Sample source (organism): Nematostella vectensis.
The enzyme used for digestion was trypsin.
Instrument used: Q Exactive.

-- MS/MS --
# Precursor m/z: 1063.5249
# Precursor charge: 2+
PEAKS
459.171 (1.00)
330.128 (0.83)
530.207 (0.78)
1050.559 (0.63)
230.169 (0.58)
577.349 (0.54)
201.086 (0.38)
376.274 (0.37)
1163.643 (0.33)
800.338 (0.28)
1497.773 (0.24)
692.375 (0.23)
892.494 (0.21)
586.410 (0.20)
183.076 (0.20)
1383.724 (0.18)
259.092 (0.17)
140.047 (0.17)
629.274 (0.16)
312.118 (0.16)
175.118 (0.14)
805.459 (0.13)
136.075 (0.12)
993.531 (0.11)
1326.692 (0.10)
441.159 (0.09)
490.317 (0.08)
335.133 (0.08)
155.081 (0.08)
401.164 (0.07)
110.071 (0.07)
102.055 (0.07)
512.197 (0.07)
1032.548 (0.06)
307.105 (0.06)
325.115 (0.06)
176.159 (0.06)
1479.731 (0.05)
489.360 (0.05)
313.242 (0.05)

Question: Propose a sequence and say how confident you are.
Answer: [Acetyl]-SAEEAVNGYIGTSLDSNK[TMT6plex]
Match confidence: 0.99

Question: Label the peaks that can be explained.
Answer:
y1 376.274
y2 490.317
y3 577.349
y4 692.375
y5 805.459
y6 892.494
y7 993.531
y8 1050.559
y9 1163.643
y11 1383.724
y12 1497.773
b2 201.086
b3 330.128
b4 459.171
b5 530.207
b6 629.274
b8 800.338
y8-H2O 1032.548
b2-H2O 183.076
b3-H2O 312.118
b4-H2O 441.159
b5-H2O 512.197
a1 102.055
internal EE 259.092
internal NGY 335.133
internal AEEA 401.164
Y immonium 136.075
whole tag 230.169

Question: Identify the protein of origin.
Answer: RRM domain-containing protein (NEMVEDRAFT_v1g233029, A7SCX6), residues 2 to 19.

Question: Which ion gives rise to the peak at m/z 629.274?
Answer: What appears at m/z 629.274 is b6, namely the first 6 residues (SAEEAV), charge 1+.

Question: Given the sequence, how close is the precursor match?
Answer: The calculated m/z equals 1063.5262; accordingly, the error equals -1.2 ppm.